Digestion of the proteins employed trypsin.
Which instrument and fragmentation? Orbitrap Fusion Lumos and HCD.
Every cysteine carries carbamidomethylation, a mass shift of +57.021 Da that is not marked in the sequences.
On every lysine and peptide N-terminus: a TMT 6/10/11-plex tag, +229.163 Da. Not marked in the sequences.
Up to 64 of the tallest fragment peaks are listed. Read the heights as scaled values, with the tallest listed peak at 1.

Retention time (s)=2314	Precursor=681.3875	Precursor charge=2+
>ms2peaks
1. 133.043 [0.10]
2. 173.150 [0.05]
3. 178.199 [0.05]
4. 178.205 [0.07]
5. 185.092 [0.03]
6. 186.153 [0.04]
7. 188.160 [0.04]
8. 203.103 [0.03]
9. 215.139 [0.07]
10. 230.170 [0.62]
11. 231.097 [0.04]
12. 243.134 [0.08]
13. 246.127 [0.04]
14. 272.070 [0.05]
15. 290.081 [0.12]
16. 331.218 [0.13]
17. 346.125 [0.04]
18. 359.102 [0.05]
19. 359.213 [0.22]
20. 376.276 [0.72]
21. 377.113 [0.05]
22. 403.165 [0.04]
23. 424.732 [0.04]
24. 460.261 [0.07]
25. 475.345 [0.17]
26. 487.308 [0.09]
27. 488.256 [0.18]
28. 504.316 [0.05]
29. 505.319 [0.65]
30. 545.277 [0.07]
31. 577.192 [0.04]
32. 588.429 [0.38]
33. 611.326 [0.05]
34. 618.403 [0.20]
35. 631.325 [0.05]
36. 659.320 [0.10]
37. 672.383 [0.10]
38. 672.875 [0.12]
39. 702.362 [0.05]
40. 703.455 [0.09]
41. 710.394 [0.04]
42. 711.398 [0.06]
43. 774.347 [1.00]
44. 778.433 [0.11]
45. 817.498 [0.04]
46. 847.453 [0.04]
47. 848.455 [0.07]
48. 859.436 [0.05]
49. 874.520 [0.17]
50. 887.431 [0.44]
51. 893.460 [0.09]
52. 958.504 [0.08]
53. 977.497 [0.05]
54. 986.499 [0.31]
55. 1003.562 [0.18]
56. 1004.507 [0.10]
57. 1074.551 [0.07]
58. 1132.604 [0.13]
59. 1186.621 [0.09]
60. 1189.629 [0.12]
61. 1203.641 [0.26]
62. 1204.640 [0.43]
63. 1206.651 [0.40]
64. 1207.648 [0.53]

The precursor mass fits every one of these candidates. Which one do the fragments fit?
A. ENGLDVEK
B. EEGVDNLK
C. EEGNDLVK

The answer is C. Ion matches (b and y): 5 for A, 8 for B and 14 for C.

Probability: 99%
Peak labels:
376.276: y1
475.345: y2
588.429: y3
703.455: y4
817.498: y5
874.520: y6
1003.562: y7
359.213: b1
488.256: b2
545.277: b3
659.320: b4
774.347: b5
887.431: b6
986.499: b7
331.218: a1
460.261: a2
631.325: a4
859.436: a6
958.504: a7
672.383: precursor-H2O++
672.875: precursor-NH3++
230.170: cleaved tag